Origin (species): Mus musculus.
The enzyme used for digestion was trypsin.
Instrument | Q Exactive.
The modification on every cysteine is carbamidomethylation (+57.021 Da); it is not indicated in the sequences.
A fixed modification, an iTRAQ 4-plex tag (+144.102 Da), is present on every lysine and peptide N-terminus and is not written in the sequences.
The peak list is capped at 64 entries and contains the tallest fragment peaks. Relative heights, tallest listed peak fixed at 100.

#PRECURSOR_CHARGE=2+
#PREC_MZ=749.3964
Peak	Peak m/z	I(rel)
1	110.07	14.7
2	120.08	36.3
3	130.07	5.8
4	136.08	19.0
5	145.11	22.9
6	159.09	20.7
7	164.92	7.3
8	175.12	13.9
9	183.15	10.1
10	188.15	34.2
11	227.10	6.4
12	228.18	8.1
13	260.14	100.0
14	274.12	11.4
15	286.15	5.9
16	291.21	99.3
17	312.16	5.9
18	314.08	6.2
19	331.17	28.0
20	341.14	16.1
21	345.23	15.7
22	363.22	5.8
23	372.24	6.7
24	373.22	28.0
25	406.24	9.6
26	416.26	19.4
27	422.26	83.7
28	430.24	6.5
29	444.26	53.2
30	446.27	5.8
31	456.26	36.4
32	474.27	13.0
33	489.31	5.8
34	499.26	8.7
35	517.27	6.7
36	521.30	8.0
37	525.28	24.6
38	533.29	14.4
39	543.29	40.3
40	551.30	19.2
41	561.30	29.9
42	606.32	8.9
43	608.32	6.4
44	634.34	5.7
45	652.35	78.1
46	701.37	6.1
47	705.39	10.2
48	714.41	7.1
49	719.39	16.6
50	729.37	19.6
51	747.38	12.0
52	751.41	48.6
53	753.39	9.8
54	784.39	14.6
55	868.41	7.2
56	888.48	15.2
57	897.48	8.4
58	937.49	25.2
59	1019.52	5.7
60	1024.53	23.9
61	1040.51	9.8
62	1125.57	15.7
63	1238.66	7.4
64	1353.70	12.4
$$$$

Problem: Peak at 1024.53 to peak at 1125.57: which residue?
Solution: It works out to 101.04, which fits threonine (T) (residue mass 101.05).

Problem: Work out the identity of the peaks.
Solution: 291.21 -> y1, 422.26 -> y2, 551.30 -> y3, 652.35 -> y4, 751.41 -> y5, 937.49 -> y6, 1024.53 -> y7, 1125.57 -> y8, 1238.66 -> y9, 260.14 -> b1, 373.22 -> b2, 474.27 -> b3, 561.30 -> b4, 747.38 -> b5, 533.29 -> y3-H2O, 634.34 -> y4-H2O, 456.26 -> b3-H2O, 543.29 -> b4-H2O, 729.37 -> b5-H2O, 345.23 -> a2, 446.27 -> a3, 719.39 -> a5, 274.12 -> int. SW, 286.15 -> int. WV, 159.09 -> W immonium, 145.11 -> whole tag

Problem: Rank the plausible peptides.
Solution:
1) DLTSWVTEMK (0.99)